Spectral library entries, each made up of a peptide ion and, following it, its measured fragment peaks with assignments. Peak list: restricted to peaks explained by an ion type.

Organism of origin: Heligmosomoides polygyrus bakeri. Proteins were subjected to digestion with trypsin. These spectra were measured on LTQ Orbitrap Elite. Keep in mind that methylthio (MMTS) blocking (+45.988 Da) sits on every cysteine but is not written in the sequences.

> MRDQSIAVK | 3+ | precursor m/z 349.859
[104.052,139] (immonium M)
[147.110,875] (y1)
[246.181,364] (y2)
[300.629,137] (b5-H2O++)
[309.637,86] (b5++)
[317.218,1000] (y3)
[403.176,191] (b3)
[430.298,258] (y4)
[458.767,151] (y8++)
[517.335,146] (y5)
[531.235,266] (b4)
[590.272,171] (a5)
[618.267,503] (b5)
How sure: 99%

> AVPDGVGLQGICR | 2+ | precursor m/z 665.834
[143.117,169] (a2)
[171.112,64] (b2)
[175.119,19] (y1)
[185.092,49] (internal PD-CO)
[213.086,140] (internal PD)
[270.108,140] (internal PDG)
[369.177,122] (internal VPDG)
[426.198,20] (internal PDGVG)
[440.215,17] (b5)
[494.222,85] (y4)
[511.289,33] (a6)
[539.283,37] (b6)
[571.776,95] (y11-H2O++)
[580.781,1000] (y11++)
[622.280,100] (y5)
[630.316,15] (y12++)
[735.365,53] (y6)
[792.385,388] (y7)
[891.455,43] (y8)
[948.475,184] (y9)
[1063.502,157] (y10)
[1160.555,212] (y11)
How sure: 99%

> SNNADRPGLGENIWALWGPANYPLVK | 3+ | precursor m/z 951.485
[147.112,85] (y1)
[159.091,612] (immonium W)
[202.082,42] (b2)
[211.144,24] (internal PL)
[230.129,26] (internal WA-CO)
[246.181,54] (y2)
[258.124,124] (internal WA)
[283.139,29] (internal PAN)
[316.125,27] (b3)
[340.161,22] (internal GPAN)
[371.208,82] (internal IWA)
[414.201,26] (internal LGEN)
[428.227,21] (internal ALWG)
[446.206,32] (internal PANY)
[451.261,237] (y8++)
[456.318,417] (y4)
[479.773,49] (y9++)
[556.263,36] (b11++)
[564.299,77] (y10-NH3++)
[568.274,30] (internal PGLGEN)
[572.812,154] (y10++)
[604.771,59] (b12-NH3++)
[613.283,289] (b12++)
[619.379,97] (y5)
[629.355,43] (y11++)
[658.289,81] (b6)
[661.313,92] (b13-NH3++)
[669.824,399] (b13++)
[754.357,120] (b14-NH3++)
[762.864,332] (b14++)
[789.872,239] (b15-NH3++)
[798.383,819] (b15++)
[846.414,97] (b16-NH3++)
[854.925,241] (b16++)
[901.516,564] (y8)
[925.452,61] (b9)
[939.459,43] (b17-NH3++)
[941.513,30] (y9-NH3)
[945.482,30] (precursor-H2O+++)
[947.964,189] (b17++)
[958.536,1000] (y9)
[967.966,29] (b18-NH3++)
[976.475,214] (b18++)
[1111.518,44] (b11)
[1144.615,462] (y10)
[1199.072,40] (b22++)
[1225.559,84] (b12)
[1257.700,163] (y11)
[1310.651,42] (a13)
[1328.739,124] (y12)
[1338.642,212] (b13)
[1514.816,64] (y13)
[1524.725,47] (b14)
[1595.757,81] (b15)
[1708.842,123] (b16)
[1951.938,29] (b18)
How sure: 99%

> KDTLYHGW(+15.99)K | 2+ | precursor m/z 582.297
[110.070,292] (immonium H)
[136.075,202] (immonium Y)
[147.111,563] (y1)
[345.174,75] (b3)
[349.187,100] (y2)
[406.207,359] (y3)
[500.238,129] (b8-H2O++)
[509.237,176] (b8++)
[543.270,364] (y4)
[573.286,1000] (precursor-H2O++)
[706.332,311] (y5)
[730.389,79] (a6)
[758.383,170] (b6)
[815.404,142] (b7)
[819.412,187] (y6)
[920.466,471] (y7)
[999.468,81] (b8-H2O)
[1017.482,291] (b8)
[1035.488,935] (y8)
How sure: 90%

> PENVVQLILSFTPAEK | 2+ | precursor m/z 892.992
[120.080,14] (immonium F)
[147.112,26] (y1)
[169.097,20] (internal PA)
[186.124,53] (internal NV-CO)
[199.111,71] (a2)
[214.119,92] (internal NV)
[258.145,25] (y2-H2O)
[270.145,15] (internal TPA)
[276.156,50] (y2)
[412.223,217] (a4)
[423.187,25] (b4-NH3)
[426.234,57] (y4-H2O)
[440.216,496] (b4)
[444.246,1000] (y4)
[449.240,61] (internal LSFT)
[511.289,85] (a5)
[522.257,45] (b5-NH3)
[539.284,228] (b5)
[545.294,200] (y5)
[650.317,32] (b6-NH3)
[667.340,136] (b6)
[692.362,110] (y6)
[763.397,58] (b7-NH3)
[779.400,328] (y7)
[874.476,158] (y8-H2O)
[1005.564,251] (y9)
[1118.647,180] (y10)
[1229.685,62] (y11-NH3)
[1246.706,291] (y11)
[1345.774,249] (y12)
[1444.837,36] (y13)
[1558.880,48] (y14)
How sure: 99%